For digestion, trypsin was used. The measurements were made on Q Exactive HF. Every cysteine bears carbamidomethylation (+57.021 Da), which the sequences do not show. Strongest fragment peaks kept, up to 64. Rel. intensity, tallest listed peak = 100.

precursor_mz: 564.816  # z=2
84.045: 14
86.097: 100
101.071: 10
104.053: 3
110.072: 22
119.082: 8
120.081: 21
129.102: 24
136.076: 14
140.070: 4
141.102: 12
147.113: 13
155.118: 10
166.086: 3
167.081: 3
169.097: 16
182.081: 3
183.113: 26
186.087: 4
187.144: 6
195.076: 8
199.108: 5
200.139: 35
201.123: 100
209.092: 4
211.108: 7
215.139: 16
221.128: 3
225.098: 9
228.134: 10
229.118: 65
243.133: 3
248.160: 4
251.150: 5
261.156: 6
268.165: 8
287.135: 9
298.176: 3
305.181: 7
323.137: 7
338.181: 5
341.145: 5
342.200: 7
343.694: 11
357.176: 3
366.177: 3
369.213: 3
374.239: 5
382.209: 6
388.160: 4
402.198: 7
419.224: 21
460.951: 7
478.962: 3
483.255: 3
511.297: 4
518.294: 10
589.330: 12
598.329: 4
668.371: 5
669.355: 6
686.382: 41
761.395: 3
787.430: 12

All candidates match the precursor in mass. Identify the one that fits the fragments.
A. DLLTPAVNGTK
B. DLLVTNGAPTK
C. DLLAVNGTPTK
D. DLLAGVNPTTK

A, sequence DLLTPAVNGTK.

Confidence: very high, 99%
Fragment annotation:
- 86.10: imm L/I
- 201.12: a2
- 229.12: b2
- 686.38: y7
- 129.10: y1-H2O
- 419.22: y4
- 169.10: internal PA
- 215.14: internal LT
- 147.11: y1
- 787.43: y8
- 141.10: internal PA-CO
- 589.33: y6
- 343.69: y7++
- 518.29: y5
- 268.17: internal PAV
- 211.11: b2-H2O
- 402.20: y4-NH3
- 342.20: b3
- 305.18: y3
- 187.14: internal LT-CO
- 382.21: internal PAVN
- 669.36: y7-NH3
- 668.37: y7-H2O
- 199.11: internal TP
- 248.16: y2
- 369.21: internal TPAV